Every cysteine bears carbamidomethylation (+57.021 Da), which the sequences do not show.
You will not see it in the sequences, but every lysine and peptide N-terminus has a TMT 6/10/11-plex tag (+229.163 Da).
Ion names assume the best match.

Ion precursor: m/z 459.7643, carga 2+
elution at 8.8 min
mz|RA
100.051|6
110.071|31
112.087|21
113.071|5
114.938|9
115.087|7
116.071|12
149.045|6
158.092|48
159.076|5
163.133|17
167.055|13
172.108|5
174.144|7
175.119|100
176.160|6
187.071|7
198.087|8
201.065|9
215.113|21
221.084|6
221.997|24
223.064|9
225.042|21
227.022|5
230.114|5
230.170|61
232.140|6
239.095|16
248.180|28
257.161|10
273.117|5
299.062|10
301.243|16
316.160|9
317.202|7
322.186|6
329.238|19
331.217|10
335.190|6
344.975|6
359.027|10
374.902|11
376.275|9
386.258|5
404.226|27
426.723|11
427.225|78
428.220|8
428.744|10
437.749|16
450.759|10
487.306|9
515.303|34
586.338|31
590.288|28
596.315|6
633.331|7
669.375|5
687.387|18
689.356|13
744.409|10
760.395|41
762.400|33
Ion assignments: 175.119 y1 +R; 232.140 y2 +G; 404.226 y4 +AT; 590.288 y6 +GE; 329.238 b1 +V; 386.258 b2 +G; 515.303 b3 +E; 586.338 b4 +A; 687.387 b5 +T; 744.409 b6 +G; 158.092 y1-17; 215.113 y2-17; 316.160 y3-17; 669.375 b5-18; 301.243 a1; 487.306 a3; 450.759 p-18^2; 230.114 int(ATG); 112.087 imm. R-17; 230.170 tag ion
Best hit: VGEATGR
Match confidence: 99%
Chemical formula: C35[13C]4H68N11[15N]O13
Monoisotopic mass: 917.5133 Da
Error: +0.8 ppm
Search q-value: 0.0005
Source protein: Pyruvate:ferredoxin oxidoreductase (nifJ, A0ABX6NC80)
Species: Oceanidesulfovibrio marinus

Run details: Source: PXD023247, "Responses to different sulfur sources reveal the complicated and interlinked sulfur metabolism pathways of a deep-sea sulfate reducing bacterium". The sample was obtained from Oceanidesulfovibrio marinus. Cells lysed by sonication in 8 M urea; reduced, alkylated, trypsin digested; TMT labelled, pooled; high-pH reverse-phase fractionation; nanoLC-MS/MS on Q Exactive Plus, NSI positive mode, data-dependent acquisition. Sample conditions: run type: fraction series; strain: CS1; material: cells. Digestion enzyme: trypsin. Acquisition details: instrument Q Exactive Plus, fragmentation HCD.